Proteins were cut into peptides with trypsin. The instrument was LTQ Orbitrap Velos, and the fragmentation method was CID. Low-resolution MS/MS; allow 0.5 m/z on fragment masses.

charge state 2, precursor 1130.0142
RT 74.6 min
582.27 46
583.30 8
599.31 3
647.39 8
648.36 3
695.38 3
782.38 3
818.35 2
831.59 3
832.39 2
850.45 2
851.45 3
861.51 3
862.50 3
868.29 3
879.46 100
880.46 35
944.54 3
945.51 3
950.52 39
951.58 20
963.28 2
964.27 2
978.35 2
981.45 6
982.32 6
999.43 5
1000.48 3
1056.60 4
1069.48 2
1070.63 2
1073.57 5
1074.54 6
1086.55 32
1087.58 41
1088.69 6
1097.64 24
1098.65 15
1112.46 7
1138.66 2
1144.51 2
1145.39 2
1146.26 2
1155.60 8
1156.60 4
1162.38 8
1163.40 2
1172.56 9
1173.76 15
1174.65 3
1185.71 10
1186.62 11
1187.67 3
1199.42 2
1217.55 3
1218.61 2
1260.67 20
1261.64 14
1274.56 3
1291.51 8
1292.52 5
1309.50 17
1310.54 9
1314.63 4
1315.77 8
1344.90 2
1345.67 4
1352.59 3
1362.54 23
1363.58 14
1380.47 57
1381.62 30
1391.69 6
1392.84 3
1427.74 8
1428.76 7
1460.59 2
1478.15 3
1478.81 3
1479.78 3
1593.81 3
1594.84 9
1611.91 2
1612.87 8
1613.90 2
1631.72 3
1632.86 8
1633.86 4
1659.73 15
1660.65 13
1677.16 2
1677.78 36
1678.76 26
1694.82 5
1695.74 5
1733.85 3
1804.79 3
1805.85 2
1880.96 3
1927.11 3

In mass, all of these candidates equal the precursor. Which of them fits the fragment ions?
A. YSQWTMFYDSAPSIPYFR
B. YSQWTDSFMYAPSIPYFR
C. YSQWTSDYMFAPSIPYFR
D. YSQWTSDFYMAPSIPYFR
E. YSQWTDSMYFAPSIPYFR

Best fit: E
b and y ions matched: 13 for A, 15 for B, 15 for C, 13 for D and 18 for E.

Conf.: 0.99
Peaks accounted for: y_4+ at 582.27, y_5+ at 695.38, y_6+ at 782.38, y_7+ at 879.46, y_8+ at 950.52, y_9+ at 1097.64, y_10+ at 1260.67, y_11+ at 1391.69, y_12+ at 1478.81, y_13+ at 1593.81, y_14+ at 1694.82, y_15+ at 1880.96, b_7+ at 868.29, b_8+ at 999.43, b_9+ at 1162.38, b_10+ at 1309.50, b_11+ at 1380.47, b_14+ at 1677.78, y_7-H2O+ at 861.51, y_7-NH3+ at 862.50, b_7-H2O+ at 850.45, b_7-NH3+ at 851.45, b_8-H2O+ at 981.45, b_9-H2O+ at 1144.51, b_9-NH3+ at 1145.39, b_10-H2O+ at 1291.51, b_11-H2O+ at 1362.54, b_12-NH3+ at 1460.59, b_14-H2O+ at 1659.73, a_11+ at 1352.59, y_4+ 13C at 583.30, y_7+ 13C at 880.46, y_8+ 13C at 951.58, b_8+ 13C at 1000.48, y_9+ 13C at 1098.65, b_9+ 13C at 1163.40, y_10+ 13C at 1261.64, b_10+ 13C at 1310.54, b_11-H2O+ 13C at 1363.58, b_11+ 13C at 1381.62, y_11+ 13C at 1392.84, y_12+ 13C at 1479.78, b_14-H2O+ 13C at 1660.65, b_14+ 13C at 1678.76, y_14+ 13C at 1695.74